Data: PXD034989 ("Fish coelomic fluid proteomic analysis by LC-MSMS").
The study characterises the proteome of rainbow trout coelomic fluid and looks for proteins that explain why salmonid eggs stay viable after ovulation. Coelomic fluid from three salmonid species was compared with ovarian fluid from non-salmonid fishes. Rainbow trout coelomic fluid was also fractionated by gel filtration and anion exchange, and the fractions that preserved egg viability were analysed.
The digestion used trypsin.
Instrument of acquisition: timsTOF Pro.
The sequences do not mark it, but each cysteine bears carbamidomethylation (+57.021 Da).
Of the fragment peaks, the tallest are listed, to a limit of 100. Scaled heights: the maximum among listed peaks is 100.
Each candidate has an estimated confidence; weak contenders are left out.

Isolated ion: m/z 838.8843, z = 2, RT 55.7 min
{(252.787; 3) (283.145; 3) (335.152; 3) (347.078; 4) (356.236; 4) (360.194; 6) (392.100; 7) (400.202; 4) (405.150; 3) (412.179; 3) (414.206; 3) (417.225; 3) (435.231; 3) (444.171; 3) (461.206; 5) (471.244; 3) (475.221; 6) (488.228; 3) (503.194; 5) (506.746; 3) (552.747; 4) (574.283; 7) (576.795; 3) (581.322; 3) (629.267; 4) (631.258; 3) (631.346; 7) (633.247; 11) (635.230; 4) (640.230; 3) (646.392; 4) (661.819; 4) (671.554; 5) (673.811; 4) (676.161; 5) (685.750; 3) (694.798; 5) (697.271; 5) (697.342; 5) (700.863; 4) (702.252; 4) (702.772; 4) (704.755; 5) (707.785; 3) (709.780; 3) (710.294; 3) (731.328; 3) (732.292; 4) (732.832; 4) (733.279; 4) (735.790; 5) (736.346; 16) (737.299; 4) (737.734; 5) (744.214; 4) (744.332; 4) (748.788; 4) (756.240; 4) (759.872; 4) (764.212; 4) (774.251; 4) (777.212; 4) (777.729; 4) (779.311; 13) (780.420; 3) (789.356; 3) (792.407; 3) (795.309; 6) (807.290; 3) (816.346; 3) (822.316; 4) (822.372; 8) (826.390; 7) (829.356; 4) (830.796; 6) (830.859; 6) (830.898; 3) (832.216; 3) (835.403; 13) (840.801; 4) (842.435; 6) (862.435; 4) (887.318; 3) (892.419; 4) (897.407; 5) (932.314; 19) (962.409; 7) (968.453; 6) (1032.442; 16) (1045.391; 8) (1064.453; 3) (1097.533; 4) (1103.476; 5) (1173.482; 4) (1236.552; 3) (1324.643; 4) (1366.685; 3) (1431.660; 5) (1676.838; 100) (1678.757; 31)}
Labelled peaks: 435.231: y3; 1032.442: y8; 1103.476: y9; 789.356: y13++; 360.194: b3; 475.221: b4; 574.283: b5; 417.225: y3-H2O; 897.407: y7-CH4SO
Best hit: VM(ox)IDVAASEYM(ox)PYR - strong
Mods: oxidation on M2 and oxidation on M11
Molecular formula: C73H113N17O24S2
Mass error: -2.7 ppm
Matched intensity: 9%
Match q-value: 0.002
Measured neutral mass: 1675.754 Da
Order not shown by the fragments: M2-I3, A7-M11, P12-R14